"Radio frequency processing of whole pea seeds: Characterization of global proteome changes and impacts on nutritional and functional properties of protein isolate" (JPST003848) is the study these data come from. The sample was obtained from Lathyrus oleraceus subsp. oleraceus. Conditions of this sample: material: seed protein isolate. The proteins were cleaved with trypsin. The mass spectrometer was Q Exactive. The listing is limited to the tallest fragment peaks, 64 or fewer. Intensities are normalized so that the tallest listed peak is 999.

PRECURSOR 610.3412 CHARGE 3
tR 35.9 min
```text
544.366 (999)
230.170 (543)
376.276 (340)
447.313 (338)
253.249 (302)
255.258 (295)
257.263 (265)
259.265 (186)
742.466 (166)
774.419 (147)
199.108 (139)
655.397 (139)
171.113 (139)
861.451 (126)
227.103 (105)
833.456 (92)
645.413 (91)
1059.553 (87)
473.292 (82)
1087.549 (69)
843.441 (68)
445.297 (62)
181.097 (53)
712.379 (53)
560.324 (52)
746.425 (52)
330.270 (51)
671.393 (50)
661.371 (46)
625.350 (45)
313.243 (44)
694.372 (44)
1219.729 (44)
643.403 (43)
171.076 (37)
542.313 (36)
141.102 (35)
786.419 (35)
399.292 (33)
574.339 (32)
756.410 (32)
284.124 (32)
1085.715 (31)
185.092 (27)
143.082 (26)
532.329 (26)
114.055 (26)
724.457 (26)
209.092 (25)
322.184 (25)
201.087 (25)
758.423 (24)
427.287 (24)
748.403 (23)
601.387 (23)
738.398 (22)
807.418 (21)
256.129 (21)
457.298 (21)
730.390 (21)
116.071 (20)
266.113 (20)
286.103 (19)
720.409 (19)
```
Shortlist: {"[Acetyl]-ASTDK[TMT6plex]SPEPTPAK[TMT6plex]": 0.99}
Modified residues: acetylation on the N-terminus, a TMT 6/10/11-plex tag on K5 and a TMT 6/10/11-plex tag on K13
Chemical formula: C74[13C]8H135N17[15N]2O27
Precursor error: +1.8 ppm
Matched intensity: 67%
Cleavages seen: 9 of 12
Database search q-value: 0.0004
From protein: Oil body-associated protein 2A (KIW84_015179, A0A9D5BQ22)
Order taken from the database: T3-K5, P7-E8
Fragment assignments:
114.055	b1+
171.113	int. PT-CO
181.097	int. PT-H2O
185.092	int. SP
199.108	int. PT
201.087	b2+
209.092	int. PE-H2O
227.103	int. PE
230.170	tag ion
284.124	b3-H2O+
376.276	y1+
427.287	int. K[TMT6plex]S-H2O
445.297	int. K[TMT6plex]S
447.313	y2+
473.292	int. DK[TMT6plex]
542.313	int. DK[TMT6plex]S-H2O
544.366	y3+
560.324	int. DK[TMT6plex]S
574.339	int. TDK[TMT6plex]
645.413	y4+
661.371	int. STDK[TMT6plex]
671.393	int. K[TMT6plex]SPE
724.457	y5-H2O+
742.466	y5+
746.425	a5+
756.410	b5-H2O+
774.419	b5+
833.456	a6+
843.441	b6-H2O+
861.451	b6+
1059.553	a8+
1087.549	b8+